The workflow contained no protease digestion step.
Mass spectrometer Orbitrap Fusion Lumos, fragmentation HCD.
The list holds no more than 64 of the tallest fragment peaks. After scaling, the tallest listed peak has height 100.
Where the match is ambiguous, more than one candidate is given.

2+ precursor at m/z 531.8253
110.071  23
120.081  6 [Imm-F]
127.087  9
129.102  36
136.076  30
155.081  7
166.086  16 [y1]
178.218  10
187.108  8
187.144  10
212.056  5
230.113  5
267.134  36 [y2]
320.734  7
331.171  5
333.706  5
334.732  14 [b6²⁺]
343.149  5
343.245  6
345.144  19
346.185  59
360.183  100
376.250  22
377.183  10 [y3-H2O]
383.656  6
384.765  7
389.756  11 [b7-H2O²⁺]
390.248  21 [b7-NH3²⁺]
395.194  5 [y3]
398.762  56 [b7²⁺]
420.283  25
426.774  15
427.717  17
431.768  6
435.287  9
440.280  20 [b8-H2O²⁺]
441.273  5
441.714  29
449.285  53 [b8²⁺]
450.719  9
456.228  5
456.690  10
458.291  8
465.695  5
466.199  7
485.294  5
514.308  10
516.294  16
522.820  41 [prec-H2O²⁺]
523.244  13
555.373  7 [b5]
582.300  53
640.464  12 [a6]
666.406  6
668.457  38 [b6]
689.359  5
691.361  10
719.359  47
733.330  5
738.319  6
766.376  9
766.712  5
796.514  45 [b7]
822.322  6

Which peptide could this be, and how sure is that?
RKKAAIQTF (fairly confident, 95%)